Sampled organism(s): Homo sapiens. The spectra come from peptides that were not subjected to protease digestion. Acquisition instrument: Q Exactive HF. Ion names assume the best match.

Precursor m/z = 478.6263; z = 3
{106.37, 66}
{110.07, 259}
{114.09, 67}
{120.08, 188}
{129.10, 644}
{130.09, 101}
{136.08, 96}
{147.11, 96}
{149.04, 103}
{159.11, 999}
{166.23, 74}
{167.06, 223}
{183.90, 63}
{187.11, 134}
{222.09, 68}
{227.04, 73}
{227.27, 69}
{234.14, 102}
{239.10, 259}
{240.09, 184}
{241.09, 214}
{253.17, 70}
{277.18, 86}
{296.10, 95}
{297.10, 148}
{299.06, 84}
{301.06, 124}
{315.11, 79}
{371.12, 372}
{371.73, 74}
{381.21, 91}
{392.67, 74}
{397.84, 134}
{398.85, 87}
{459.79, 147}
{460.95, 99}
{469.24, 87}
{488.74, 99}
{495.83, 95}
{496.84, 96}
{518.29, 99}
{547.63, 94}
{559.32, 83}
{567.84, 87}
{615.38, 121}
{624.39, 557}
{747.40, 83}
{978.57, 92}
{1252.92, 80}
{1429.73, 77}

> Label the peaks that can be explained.
159.11 (a(2)) | 129.10 (y(1)-H2O) | 624.39 (y(10)++) | 120.08 (immonium F) | 187.11 (b(2)) | 615.38 (y(10)-H2O++) | 234.14 (y(2)) | 130.09 (y(1)-NH3) | 147.11 (y(1)) | 978.57 (y(8)) | 381.21 (y(3)) | 567.84 (y(9)++) | 277.18 (b(5)++)

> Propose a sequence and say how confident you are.
SVIRPPFKKFSK
Estimated probability: 0.99

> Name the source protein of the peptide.
Dynactin subunit 5 (DCTN5, Q9BTE1), residues 67 to 78.

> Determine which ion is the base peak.
m/z 159.11 = a(2); the first 2 residues (SV), charge 1+, minus CO.

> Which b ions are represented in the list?
b2 and b5.

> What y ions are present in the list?
y1, y2, y3, y8, y9 and y10.